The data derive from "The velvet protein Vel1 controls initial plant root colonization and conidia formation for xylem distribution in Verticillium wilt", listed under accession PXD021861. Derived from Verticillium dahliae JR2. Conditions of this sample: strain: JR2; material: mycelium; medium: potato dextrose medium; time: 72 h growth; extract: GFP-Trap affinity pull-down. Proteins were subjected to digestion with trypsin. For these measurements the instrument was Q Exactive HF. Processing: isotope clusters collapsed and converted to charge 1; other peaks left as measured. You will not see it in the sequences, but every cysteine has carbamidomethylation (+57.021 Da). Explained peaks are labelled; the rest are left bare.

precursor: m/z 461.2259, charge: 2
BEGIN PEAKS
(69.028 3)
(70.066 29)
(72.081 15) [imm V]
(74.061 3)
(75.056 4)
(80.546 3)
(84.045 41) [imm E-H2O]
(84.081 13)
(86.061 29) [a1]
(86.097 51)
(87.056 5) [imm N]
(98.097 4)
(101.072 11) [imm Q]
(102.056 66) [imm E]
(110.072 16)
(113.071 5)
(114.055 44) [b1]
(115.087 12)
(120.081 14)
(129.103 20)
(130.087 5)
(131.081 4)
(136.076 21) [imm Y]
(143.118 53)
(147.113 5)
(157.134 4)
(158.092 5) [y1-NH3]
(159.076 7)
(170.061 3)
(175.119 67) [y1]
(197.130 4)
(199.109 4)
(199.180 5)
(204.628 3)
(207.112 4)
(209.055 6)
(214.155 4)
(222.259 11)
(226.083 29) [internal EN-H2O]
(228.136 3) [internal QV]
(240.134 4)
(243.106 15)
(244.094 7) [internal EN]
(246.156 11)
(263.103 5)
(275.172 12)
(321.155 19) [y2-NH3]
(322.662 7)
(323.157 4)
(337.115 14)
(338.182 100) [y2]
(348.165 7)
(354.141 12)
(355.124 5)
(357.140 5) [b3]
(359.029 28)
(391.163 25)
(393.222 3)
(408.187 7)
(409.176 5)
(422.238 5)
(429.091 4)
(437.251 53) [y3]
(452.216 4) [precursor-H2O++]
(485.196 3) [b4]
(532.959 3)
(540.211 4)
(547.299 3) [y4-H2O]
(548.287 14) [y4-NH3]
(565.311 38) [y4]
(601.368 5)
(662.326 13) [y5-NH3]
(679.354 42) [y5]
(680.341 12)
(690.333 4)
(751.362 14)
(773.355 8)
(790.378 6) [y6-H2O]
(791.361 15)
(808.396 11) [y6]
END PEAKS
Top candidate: (+42.01)-AENQVYR
Conf.: confident, 99%
Mods: acetylation on the N-terminus
Formula: C39H60N12O14
Precursor error: +2.2 ppm
Bonds covered: 6 of 6
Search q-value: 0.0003
Observed mass: 920.437 Da
Order not shown by the fragments: none